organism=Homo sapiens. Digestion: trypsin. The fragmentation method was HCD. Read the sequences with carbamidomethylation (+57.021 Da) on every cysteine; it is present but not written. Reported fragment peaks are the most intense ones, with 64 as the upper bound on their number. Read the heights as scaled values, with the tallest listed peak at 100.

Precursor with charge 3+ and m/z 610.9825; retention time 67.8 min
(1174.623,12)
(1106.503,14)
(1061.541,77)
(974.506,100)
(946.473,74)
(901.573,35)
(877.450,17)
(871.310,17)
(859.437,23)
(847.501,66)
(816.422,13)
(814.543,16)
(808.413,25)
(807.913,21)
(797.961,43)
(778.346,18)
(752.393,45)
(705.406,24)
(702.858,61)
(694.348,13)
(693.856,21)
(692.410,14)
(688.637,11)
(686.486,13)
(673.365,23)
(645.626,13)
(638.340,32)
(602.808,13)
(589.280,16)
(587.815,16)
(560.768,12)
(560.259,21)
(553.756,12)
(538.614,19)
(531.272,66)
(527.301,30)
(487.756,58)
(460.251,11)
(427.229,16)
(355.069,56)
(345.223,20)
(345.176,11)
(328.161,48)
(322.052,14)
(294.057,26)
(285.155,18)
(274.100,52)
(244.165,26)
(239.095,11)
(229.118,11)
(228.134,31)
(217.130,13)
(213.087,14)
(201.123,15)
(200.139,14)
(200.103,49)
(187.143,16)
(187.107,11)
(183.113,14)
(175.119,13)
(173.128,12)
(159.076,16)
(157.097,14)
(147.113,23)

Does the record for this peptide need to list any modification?
Affirmative: carbamylation on the N-terminus.

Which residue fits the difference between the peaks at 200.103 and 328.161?
The gap amounts to 128.058; the matching residue is glutamine (Q) at residue mass 128.059.

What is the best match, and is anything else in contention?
{"[Carbamyl]-GVQVETISPGDGRTFPK": "99%"}

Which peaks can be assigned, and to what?
y9: 974.506
y10: 1061.541
y10^2+: 531.272
y13^2+: 702.858
y9^2+: 487.756
b2: 200.103
b3: 328.161
y14^2+: 752.393
y12^2+: 638.340
VQ internal: 228.134
y2: 244.165
y15-NH3^2+ isotope: 808.413
y6: 705.406
y1: 147.113
y8-H2O: 859.437
y13-H2O^2+: 693.856
y15-NH3^2+: 807.913
y8: 877.450
b4: 427.229
y11^2+: 587.815
IS internal: 201.123
IS-H2O internal: 183.113
VQ-CO internal: 200.139
y15^2+: 816.422
y13-NH3^2+: 694.348
IS-CO internal: 173.128
y11: 1174.623
VE internal: 229.118

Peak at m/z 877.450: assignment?
m/z 877.450: y8, the last 8 residues (GDGRTFPK), charge 1+.

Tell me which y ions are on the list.
y1, y2, y6, y8, y9, y10, y11, y12, y13, y14 and y15.

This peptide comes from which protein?
Peptidyl-prolyl cis-trans isomerase FKBP1A (FKBP1A, P62942), residues 2 to 18.

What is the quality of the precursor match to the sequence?
The theoretical value, m/z 610.9830, yields a relative error of -0.8 ppm.